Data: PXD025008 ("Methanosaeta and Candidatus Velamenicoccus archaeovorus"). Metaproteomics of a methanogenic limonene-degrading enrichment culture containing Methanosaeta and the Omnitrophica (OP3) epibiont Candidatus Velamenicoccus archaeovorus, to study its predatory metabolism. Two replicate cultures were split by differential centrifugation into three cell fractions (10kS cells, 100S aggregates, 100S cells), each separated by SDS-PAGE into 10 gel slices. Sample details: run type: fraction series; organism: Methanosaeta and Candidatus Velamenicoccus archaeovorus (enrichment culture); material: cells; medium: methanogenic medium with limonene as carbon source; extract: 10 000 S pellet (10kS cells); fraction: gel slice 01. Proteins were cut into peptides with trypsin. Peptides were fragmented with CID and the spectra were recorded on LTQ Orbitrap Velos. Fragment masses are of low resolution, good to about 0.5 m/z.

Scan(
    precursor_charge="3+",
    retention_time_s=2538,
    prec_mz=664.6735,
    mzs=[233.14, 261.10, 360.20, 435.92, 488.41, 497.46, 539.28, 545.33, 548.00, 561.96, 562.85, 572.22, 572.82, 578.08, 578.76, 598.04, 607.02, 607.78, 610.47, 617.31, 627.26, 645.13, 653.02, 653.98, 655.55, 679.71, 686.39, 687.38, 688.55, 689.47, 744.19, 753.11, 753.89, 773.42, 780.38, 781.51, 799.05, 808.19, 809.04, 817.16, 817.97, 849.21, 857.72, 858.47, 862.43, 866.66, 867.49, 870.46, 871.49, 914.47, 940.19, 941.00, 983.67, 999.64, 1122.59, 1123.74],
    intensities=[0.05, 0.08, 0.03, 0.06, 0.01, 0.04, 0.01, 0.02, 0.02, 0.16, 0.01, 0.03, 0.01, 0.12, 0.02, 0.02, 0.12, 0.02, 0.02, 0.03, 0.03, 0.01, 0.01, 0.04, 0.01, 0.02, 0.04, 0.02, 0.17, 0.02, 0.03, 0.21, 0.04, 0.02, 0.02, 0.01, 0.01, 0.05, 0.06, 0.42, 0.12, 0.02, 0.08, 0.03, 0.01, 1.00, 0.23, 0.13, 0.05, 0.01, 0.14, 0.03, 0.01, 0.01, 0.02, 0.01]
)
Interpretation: IFVQEYGREPSPEEIAK (firm, 99%)
Modified residues: none
Chemical formula: C90H138N22O29
Theoretical neutral mass: 1991.0000 Da
Precursor error: -0.7 ppm
Explained intensity: 76%
Observed mass: 1990.999 Da
Residues the ladder does not order: G7-R8, P12-K17
Annotated peaks: a2 = 233.14; b2 = 261.10; b3 = 360.20; y8(2+) = 435.92; b8(2+) = 497.46; b9(2+) = 561.96; y15(3+) or y10(2+) = 578.08; y11(2+) = 607.02; b5 = 617.31; y16(3+) = 627.26; b11(2+) = 653.98; y6 = 686.39; y6 iso1 = 687.38; y12(2+) = 688.55; y13(2+) = 753.11; y7 = 773.42; b6 = 780.38; b6 iso1 = 781.51; y14(2+) = 817.16; y15-H2O(2+) = 857.72; y15(2+) = 866.66; y8 = 870.46; y8 iso1 = 871.49; y16(2+) = 940.19; b9 = 1122.59; b9 iso1 = 1123.74